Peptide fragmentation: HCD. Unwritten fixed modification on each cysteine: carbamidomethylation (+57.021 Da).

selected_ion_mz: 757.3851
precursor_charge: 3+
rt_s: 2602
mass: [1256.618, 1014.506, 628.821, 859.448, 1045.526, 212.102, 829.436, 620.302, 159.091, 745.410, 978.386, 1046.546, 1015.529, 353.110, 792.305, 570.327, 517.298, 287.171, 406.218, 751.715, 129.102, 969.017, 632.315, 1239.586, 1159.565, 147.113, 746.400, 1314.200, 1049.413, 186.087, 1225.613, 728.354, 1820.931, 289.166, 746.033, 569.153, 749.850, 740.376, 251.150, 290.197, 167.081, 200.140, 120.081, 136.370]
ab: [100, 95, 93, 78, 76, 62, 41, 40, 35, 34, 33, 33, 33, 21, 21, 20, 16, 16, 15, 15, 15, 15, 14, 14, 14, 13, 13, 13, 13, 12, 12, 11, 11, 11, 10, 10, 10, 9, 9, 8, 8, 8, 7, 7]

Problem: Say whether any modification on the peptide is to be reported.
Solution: None.

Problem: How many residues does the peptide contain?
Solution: Length: 21 residues.

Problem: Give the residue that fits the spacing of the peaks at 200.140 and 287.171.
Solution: The residue mass of serine (S) is 87.032, which matches the gap of 87.031.

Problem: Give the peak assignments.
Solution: 147.113 [y1 +K], 517.298 [y4 +EQL], 632.315 [y5 +D], 745.410 [y6 +L], 859.448 [y7 +N], 1045.526 [y8 +W], 1159.565 [y9 +N], 1256.618 [y10 +P], 628.821 [y10++], 200.140 [b2 +KA], 287.171 [b3 +S], 570.327 [b6 +PSV], 829.436 [b9 +STA], 1014.506 [b11 +GQ], 1225.613 [b13 +PN], 129.102 [y1-H2O], 1239.586 [y10-NH3], 620.302 [y10-NH3++], 406.218 [b9-H2O++], 751.715 [precursor-NH3+++], 186.087 [internal-GQ], 212.102 [internal-PN], 159.091 [immonium W]

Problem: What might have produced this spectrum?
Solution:
- KASPSVSTAGQPNWNLDEQLK | 0.99

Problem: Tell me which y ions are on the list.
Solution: y1, y4, y5, y6, y7, y8, y9 and y10.

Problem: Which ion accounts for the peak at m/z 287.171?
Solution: The peak at m/z 287.171 is the ion b3, which here means the first 3 residues (KAS), charge 1+.